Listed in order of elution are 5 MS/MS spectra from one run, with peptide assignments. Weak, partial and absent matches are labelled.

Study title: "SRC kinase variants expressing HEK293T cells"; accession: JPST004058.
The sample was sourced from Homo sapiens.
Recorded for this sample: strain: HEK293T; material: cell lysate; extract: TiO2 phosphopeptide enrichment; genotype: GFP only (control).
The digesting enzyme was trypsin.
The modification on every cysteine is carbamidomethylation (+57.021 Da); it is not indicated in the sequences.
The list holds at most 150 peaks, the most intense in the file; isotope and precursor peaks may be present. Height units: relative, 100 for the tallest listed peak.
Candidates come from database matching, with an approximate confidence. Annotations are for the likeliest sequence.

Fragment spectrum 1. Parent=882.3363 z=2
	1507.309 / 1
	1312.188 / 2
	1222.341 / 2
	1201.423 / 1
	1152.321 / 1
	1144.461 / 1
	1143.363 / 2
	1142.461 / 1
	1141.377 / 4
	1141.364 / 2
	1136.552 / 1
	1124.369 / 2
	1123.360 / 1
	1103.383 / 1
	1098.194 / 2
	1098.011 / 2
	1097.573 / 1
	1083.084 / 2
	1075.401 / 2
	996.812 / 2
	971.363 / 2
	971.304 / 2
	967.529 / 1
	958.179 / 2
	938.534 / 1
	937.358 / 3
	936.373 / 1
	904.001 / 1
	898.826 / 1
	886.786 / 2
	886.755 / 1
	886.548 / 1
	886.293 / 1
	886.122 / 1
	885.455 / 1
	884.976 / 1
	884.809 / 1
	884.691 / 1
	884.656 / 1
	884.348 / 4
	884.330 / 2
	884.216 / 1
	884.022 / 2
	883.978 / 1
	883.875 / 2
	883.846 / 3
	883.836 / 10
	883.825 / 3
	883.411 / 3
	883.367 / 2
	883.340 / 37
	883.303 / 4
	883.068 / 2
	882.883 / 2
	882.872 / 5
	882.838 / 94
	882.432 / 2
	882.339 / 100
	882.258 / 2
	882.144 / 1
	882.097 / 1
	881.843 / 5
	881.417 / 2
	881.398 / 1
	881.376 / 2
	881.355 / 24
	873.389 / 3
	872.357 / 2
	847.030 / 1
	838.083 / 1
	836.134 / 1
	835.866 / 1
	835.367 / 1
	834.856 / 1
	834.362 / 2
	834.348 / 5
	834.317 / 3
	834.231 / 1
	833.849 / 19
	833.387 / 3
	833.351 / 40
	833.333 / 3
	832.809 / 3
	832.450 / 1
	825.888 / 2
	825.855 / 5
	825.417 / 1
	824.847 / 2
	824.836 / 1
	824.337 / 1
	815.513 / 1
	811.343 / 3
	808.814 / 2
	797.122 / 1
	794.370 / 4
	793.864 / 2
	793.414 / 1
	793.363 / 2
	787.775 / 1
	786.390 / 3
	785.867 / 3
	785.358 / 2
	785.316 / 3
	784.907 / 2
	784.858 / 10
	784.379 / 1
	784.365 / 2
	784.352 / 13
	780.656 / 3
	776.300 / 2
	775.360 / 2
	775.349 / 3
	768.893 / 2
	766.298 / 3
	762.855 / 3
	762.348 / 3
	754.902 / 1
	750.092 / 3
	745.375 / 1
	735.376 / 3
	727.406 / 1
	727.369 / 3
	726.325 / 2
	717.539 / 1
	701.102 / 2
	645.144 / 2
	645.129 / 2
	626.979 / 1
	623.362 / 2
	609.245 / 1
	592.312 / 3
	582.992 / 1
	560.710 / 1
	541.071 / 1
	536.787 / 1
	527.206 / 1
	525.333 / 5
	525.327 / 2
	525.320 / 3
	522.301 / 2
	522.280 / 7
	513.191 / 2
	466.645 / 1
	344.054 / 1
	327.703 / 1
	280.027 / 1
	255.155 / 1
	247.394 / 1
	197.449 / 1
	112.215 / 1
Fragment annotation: y4 = 525.327, y8 = 1075.401, b4 = 522.280, b6 = 776.300, y6-H3PO4 = 775.360, b7-H3PO4 = 793.363, b9-H3PO4 = 1141.377, b9-NH3 = 1222.341, precursor-H3PO4²⁺ = 833.351, precursor²⁺ = 882.339, precursor-H3PO4²⁺+i = 833.849, precursor-H3PO4²⁺+2i = 834.348, precursor-H3PO4²⁺+3i = 834.856, precursor²⁺+i = 882.838
Call: IRHDS[+79.9663]SDT[+79.9663]S[+79.9663]PPRR 25%; IRHDS[+79.9663]S[+79.9663]DTS[+79.9663]PPRR 10%; IRHDSS[+79.9663]DT[+79.9663]S[+79.9663]PPRR 5%

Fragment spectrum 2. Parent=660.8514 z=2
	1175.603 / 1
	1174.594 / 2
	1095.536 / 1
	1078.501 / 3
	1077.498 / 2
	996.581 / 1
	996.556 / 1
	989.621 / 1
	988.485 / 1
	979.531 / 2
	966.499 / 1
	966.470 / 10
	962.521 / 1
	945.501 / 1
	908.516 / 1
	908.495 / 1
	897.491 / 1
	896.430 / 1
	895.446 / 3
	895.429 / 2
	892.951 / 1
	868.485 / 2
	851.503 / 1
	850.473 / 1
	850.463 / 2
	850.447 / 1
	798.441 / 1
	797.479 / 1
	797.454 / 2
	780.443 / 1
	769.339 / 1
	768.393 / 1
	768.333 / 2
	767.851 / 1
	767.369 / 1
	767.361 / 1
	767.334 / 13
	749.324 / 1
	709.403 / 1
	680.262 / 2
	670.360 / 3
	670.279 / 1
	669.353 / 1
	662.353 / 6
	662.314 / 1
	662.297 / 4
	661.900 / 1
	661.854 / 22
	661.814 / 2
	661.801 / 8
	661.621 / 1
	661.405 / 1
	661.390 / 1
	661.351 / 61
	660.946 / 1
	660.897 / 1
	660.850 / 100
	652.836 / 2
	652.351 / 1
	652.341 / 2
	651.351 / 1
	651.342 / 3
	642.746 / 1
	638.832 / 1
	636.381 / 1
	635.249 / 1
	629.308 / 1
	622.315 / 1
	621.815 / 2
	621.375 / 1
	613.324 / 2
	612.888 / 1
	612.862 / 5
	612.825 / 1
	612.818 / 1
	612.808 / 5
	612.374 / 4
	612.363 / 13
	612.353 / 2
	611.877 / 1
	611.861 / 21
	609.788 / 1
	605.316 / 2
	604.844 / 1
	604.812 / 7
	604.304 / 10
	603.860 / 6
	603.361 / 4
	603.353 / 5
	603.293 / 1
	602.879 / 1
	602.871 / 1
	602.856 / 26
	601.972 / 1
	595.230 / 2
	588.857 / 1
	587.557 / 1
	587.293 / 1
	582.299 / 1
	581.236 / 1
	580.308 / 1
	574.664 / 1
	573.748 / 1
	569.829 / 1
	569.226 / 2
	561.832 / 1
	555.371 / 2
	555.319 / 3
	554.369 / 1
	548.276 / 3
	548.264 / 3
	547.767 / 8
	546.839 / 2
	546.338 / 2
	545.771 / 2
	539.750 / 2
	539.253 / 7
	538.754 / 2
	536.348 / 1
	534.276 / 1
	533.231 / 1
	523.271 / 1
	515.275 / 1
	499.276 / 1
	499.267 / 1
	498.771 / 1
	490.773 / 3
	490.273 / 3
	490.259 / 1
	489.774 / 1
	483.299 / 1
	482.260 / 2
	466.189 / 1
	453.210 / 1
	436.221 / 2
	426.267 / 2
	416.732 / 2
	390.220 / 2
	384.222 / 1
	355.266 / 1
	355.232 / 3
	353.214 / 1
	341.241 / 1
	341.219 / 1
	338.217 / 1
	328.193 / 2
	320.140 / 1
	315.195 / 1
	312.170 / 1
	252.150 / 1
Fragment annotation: y5 = 569.226, y6 = 670.279, y7 = 767.334, y8 = 895.429, y9 = 966.470, y10²⁺ = 547.767, y11²⁺ = 604.304, b3 = 355.232, b4 = 426.267, b5 = 554.369, b11 = 1174.594, y4-H3PO4 = 384.222, y7-H3PO4 = 669.353, y7-H2O = 749.324, y8-H3PO4 = 797.454, y9-H3PO4 = 868.485, y10-H3PO4 = 996.556, y10-NH3 = 1077.498, y10-H3PO4²⁺ = 498.771, y10-H2O²⁺ = 538.754, y10-NH3²⁺ = 539.253, y11-H3PO4²⁺ = 555.319, b5-H2O = 536.348, b9-H3PO4 = 908.516, b9-H2O = 988.485, precursor-H3PO4²⁺ = 611.861, precursor²⁺ = 660.850, y10-H3PO4²⁺+i = 499.276, y10-NH3²⁺+i = 539.750, y10²⁺+i = 548.264, precursor-H3PO4²⁺+i = 612.363, precursor²⁺+i = 661.351, y8+i = 896.430, y10-NH3+i = 1078.501, b11+i = 1175.603
Call: ILQAKPTSS[+79.9663]PAK 55%; ILQAKPTS[+79.9663]SPAK 30%; ILQAKPT[+79.9663]SSPAK 10%

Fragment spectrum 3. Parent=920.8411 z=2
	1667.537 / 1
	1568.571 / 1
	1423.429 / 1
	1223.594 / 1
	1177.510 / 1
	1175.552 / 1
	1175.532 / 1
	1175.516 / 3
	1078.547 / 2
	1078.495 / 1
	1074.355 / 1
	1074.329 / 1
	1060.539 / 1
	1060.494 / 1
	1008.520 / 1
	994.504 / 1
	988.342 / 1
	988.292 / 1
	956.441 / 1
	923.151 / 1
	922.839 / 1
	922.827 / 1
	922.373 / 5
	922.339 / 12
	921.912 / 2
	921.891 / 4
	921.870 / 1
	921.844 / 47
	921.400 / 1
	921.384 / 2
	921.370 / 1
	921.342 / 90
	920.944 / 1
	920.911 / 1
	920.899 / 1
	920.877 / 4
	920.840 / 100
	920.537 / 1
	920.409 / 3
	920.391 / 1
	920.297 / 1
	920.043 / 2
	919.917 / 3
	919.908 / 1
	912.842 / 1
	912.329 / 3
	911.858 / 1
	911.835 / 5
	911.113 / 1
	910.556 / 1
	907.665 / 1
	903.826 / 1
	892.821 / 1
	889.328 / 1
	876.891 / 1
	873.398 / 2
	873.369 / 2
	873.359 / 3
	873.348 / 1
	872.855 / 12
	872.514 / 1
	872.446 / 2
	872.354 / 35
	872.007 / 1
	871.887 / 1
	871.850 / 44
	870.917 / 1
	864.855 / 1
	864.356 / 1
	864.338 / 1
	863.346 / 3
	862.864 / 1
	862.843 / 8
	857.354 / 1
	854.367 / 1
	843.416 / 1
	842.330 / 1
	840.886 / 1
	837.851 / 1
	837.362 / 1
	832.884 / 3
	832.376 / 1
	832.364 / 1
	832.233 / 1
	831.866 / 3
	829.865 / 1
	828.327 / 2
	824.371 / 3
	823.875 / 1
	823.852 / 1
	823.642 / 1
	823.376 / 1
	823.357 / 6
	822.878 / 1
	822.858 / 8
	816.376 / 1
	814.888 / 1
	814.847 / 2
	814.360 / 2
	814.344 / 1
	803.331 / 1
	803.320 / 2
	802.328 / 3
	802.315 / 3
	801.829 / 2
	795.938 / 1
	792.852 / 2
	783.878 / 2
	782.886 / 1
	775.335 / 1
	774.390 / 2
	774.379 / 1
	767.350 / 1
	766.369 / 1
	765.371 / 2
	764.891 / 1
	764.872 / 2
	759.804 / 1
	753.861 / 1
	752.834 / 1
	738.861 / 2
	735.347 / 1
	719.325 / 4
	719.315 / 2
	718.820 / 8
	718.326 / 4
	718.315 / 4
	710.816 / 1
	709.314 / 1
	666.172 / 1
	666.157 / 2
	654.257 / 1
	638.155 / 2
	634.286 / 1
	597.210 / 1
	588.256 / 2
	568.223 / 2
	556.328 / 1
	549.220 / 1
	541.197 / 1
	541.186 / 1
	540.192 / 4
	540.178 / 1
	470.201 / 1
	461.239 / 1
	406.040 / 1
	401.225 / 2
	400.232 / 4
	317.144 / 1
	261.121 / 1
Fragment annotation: y3 = 400.232, y5 = 654.257, y6 = 767.350, y7 = 854.367, y10 = 1175.516, y10²⁺ = 588.256, y12²⁺ = 718.326, y13²⁺ = 801.829, b3 = 406.040, b5 = 666.157, b9 = 1074.329, y4-H2O = 549.220, y7-NH3 = 837.362, y12-H2O²⁺ = 709.314, y13-H3PO4²⁺ = 752.834, y14-H2O²⁺ = 828.327, b7-H2O = 832.233, b8-H3PO4 = 889.328, b12-H2O = 1423.429, b14-H3PO4 = 1568.571, precursor-H3PO4²⁺ = 871.850, precursor-H2O²⁺ = 911.835, precursor²⁺ = 920.840, y13²⁺+i = 802.328, precursor-H3PO4²⁺+i = 872.354, precursor-H3PO4²⁺+2i = 872.855, precursor-H3PO4²⁺+3i = 873.348, precursor-H3PO4²⁺+3i = 873.359, precursor-H2O²⁺+i = 912.329
Call: S[+79.9663]AS[+79.9663]PYPSHSLSS[+79.9663]PQR 75%; S[+79.9663]AS[+79.9663]PYPSHSLS[+79.9663]SPQR 10%; S[+79.9663]ASPY[+79.9663]PSHSLSS[+79.9663]PQR 5%

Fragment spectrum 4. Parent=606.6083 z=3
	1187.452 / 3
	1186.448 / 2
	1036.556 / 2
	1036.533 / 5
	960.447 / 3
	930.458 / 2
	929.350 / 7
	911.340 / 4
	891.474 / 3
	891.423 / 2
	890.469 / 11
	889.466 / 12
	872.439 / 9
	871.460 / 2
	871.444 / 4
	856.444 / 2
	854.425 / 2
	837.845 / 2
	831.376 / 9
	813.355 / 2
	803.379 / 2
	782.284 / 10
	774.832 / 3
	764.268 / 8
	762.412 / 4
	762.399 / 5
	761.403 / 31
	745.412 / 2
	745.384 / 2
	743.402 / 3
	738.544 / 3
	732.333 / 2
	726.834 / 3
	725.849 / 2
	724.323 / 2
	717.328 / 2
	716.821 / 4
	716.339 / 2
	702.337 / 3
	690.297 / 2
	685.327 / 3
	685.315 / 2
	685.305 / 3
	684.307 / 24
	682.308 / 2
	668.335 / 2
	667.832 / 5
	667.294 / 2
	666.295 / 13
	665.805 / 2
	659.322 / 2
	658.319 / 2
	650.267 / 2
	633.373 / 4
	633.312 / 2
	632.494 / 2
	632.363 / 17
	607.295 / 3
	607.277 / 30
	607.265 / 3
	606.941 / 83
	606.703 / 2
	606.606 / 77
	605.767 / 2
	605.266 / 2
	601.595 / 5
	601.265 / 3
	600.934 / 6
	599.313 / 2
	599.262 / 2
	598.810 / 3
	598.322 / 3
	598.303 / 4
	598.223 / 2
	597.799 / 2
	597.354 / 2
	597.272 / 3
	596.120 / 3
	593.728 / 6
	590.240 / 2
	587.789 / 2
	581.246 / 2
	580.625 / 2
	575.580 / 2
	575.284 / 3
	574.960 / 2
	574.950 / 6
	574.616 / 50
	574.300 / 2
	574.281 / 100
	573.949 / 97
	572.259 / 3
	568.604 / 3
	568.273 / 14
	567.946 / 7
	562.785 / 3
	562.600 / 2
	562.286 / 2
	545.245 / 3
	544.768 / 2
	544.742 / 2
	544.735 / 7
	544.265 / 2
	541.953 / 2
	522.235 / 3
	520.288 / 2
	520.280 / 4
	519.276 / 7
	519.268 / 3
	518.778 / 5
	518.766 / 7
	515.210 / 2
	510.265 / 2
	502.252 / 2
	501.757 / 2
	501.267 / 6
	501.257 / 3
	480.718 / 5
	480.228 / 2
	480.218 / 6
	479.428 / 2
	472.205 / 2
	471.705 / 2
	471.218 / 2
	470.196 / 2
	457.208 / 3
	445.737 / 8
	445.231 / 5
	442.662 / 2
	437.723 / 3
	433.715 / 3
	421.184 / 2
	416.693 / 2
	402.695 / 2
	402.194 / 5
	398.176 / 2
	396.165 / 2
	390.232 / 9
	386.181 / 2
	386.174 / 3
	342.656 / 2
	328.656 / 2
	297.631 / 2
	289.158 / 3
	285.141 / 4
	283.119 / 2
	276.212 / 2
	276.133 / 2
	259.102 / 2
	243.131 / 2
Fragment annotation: y3 = 390.232, y4 = 519.276, y5 = 632.363, y6 = 761.403, y7 = 889.466, y7²⁺ = 445.231, y8 = 1036.533, y8²⁺ = 518.766, y9²⁺ = 562.286, y10²⁺ = 597.799, y12²⁺ = 716.821, b3 = 386.181, b4 = 457.208, b7 = 782.284, b8 = 929.350, b10 = 1186.448, b10²⁺ = 593.728, b11²⁺ = 650.267, y4-H2O = 501.267, y4-NH3 = 502.252, y6-H2O = 743.402, y7-H2O = 871.460, y7-NH3 = 872.439, y8-NH3²⁺ = 510.265, y12-H3PO4²⁺ = 667.832, b6-H3PO4 = 597.272, b7-H3PO4 = 684.307, b7-H2O = 764.268, b7-H3PO4²⁺ = 342.656, b8-H3PO4 = 831.376, b8-H2O = 911.340, b9-H3PO4²⁺ = 480.218, b10-H3PO4²⁺ = 544.735, b12-H3PO4²⁺ = 665.805, precursor-H3PO4³⁺ = 573.949, precursor-NH3³⁺ = 600.934, precursor³⁺ = 606.606, FQ internal = 276.133, b9-H3PO4²⁺+i = 480.718, y8²⁺+i = 519.268, y4+i = 520.280, y9²⁺+i = 562.785, precursor-H3PO4³⁺+i = 574.281, precursor-H3PO4³⁺+2i = 574.616, precursor-H3PO4³⁺+3i = 574.950, precursor-NH3³⁺+i = 601.265, precursor-NH3³⁺+2i = 601.595, precursor³⁺+i = 606.941, precursor³⁺+2i = 607.277, y12-H3PO4²⁺+i = 668.335, b7-H3PO4+i = 685.305, b7-H3PO4+i = 685.315, y12²⁺+i = 717.328, y6+i = 762.412, y7+i = 890.469, y7+2i = 891.474, b10+i = 1187.452
Call: N[+0.9840]RNAS[+79.9663]ASFQELEDKK 55%; NRN[+0.9840]AS[+79.9663]ASFQELEDKK 35%

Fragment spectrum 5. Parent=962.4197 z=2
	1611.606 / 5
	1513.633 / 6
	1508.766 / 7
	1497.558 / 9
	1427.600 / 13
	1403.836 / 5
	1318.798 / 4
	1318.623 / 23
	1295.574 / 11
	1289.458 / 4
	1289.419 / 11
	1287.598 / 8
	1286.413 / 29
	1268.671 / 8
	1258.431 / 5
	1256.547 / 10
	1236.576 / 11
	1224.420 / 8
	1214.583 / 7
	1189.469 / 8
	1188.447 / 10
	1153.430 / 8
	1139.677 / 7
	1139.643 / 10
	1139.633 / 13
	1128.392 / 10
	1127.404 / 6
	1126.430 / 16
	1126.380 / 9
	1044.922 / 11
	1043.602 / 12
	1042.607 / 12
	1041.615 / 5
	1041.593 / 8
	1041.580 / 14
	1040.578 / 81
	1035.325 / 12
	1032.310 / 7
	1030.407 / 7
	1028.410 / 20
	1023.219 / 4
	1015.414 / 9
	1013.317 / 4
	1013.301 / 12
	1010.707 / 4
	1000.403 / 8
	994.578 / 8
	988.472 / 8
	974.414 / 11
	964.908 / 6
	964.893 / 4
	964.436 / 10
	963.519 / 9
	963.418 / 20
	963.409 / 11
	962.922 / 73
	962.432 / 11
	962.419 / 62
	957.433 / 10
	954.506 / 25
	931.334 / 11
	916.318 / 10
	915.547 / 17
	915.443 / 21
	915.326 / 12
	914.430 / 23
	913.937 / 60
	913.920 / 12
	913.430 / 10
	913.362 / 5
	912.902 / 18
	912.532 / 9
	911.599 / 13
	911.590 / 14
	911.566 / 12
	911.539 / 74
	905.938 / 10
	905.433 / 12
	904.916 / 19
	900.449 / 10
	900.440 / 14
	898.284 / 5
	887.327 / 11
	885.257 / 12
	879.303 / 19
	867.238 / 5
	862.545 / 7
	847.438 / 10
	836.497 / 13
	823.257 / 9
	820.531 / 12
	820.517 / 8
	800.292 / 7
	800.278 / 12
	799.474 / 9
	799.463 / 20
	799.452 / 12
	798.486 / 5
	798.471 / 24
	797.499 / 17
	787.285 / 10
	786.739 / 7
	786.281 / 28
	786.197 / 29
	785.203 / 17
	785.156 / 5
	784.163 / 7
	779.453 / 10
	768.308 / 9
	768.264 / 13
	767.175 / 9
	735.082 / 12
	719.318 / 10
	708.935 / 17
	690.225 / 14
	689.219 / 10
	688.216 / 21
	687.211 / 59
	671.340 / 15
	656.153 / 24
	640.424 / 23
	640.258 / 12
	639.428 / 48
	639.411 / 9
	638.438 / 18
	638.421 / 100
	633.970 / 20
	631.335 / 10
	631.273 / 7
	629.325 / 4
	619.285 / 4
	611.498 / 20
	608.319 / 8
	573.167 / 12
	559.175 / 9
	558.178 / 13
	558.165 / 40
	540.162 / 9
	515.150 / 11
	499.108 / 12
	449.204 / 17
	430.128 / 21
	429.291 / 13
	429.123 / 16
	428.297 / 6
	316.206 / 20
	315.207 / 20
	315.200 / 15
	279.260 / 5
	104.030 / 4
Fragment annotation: y3 = 315.200, y6 = 638.421, y8 = 911.539, y9 = 1040.578, y10 = 1139.643, y11 = 1268.671, y15²⁺ = 904.916, b5 = 656.153, b6 = 785.203, b8 = 1013.301, b9 = 1126.380, b10 = 1286.413, y13-H2O = 1508.766, b4-H3PO4 = 429.123, b5-H3PO4 = 558.165, b6-H3PO4 = 687.211, b6-H2O = 767.175, b7-H3PO4 = 786.281, b8-H3PO4 = 915.326, b9-H3PO4 = 1028.410, b10-H3PO4 = 1188.447, precursor-H3PO4²⁺ = 913.430, precursor²⁺ = 962.419, y6+i = 639.428, b6-H3PO4+i = 688.216, b6-H3PO4+2i = 689.219, b7-H3PO4+i = 787.285, precursor²⁺+i = 962.922, precursor²⁺+2i = 963.418, y9+i = 1041.580
Call: DS[+79.9663]DEEEVELCPILPAK 99%
Chemical formula: C78H127N18O34PS; Backbone bonds with an ion: 8 of 15